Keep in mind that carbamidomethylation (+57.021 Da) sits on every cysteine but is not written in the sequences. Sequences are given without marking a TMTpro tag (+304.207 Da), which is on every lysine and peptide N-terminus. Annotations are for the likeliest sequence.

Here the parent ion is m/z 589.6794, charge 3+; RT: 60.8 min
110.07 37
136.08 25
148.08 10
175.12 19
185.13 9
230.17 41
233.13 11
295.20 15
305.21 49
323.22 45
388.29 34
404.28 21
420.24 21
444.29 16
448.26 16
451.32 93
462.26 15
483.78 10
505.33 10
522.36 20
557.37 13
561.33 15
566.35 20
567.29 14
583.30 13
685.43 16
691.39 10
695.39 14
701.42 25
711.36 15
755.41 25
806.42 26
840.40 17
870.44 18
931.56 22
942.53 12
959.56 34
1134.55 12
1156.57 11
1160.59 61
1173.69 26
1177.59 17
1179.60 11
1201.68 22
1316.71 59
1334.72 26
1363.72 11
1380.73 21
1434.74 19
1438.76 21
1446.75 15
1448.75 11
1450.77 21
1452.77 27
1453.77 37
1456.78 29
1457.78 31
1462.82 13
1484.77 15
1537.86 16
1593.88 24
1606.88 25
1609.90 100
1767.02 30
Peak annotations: {"tag ion": 305.21, "y1": 451.32, "b2-NH3": 557.37, "y2": 566.35, "b3-NH3": 685.43, "y3": 695.39, "a5": 931.56, "b5-NH3": 942.53, "b5": 959.56, "a7": 1173.69, "b7": 1201.68, "b8": 1316.71, "prec": 1767.02}
Peptide: RLQQELEDK
Confidence: very strong
PTMs: only the fixed ones; Elemental formula: C64[13C]14H133N17[15N]4O24; Calculated mass: 1766.0183 Da; Bonds covered: 4 of 8; Organism: Mus musculus; Order not shown by the fragments: R1-E5

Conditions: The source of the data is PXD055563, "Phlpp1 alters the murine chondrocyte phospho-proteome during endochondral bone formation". The sample was prepared from Mus musculus. Conditions of this sample: material: chondrocytes; extract: total protein (unenriched); fraction: 12. Cleavage enzyme: trypsin. Spectra were acquired on Orbitrap Fusion Lumos.